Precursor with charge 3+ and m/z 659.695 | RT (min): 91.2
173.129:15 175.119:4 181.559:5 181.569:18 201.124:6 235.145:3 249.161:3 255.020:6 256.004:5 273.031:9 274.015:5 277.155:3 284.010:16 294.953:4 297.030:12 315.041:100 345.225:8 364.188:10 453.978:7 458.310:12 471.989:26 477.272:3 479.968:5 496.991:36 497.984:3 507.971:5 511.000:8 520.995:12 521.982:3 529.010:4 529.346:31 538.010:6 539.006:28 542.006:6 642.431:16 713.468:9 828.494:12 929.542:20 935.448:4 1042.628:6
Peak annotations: y1 175.119 | y3 345.225 | y4 458.310 | y5 529.346 | y6 642.431 | y7 713.468 | y8 828.494 | y9 929.542 | y10 1042.628 | b2 201.124 | b3 364.188 | b4 477.272 | b8 935.448 | a2 173.129
Proposed sequence: SIYLSQNELTDAIALAVR (prob. 99%)
Modifications: none; Chemical formula: C87H145N23O29; Calculated monoisotopic mass: 1976.0579 Da; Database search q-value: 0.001; Source protein: 26S proteasome regulatory subunit RPN1 (RPN1, P38764); Position in protein: 270-287; Neutral mass: 1976.063 Da; Specificity: one end was not made by the enzyme

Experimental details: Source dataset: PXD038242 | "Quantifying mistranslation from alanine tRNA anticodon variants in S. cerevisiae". Source species: Saccharomyces cerevisiae. The sample: material: cells; medium: medium lacking leucine and uracil. Peptides were generated by digestion with trypsin. Acquired on Orbitrap Eclipse with HCD.